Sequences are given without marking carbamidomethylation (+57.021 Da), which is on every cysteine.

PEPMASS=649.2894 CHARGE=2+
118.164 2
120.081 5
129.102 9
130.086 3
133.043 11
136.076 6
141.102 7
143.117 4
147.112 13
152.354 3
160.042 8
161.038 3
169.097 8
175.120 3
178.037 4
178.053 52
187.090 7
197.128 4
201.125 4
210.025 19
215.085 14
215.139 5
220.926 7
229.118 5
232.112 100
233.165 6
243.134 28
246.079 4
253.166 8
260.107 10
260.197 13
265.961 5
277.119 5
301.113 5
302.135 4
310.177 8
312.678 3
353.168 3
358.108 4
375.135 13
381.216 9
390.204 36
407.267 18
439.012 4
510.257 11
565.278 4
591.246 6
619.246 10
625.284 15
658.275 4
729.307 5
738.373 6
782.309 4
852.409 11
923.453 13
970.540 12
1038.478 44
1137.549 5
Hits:
- CVDANIDEAYK | 99%
Mods: only the fixed ones; Molecular formula: C54H84N14O21S; Calculated monoisotopic mass: 1296.5656 Da; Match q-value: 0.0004; From protein: Replication factor C subunit 2 (Rfc2, Q9WUK4); Location: 265-275; Taxon: Mus musculus; Measured neutral mass: 1296.564 Da
Fragment annotation: a2+ 232.112, y9+ 1038.478, y5+ 625.284, y8+ 923.453, y1+ 147.112, b3+ 375.135, y4+ 510.257, y7+ 852.409, a1+ 133.043, b2+ 260.107, y1-H2O+ 129.102, y3+ 381.216, y2+ 310.177, y6+ 738.373, imm Y 136.076, y10+ 1137.549, int. DAN 301.113, int. ID 229.118, int. ID-CO 201.125, y1-NH3+ 130.086

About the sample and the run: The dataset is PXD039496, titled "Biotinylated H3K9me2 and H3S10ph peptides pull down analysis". The sample was taken from Mus musculus. Experimental condition: strain: EGFP-SSC cell line; material: spermatogonial stem cell lysate; treatment: H3K9me2 peptide bait; time: 48 h differentiation co-culture; extract: biotin-streptavidin peptide pull-down, on-bead digest. Enzyme: trypsin. Spectra from Orbitrap Fusion Lumos. The software merged each recognised isotope cluster into one peak at charge 1.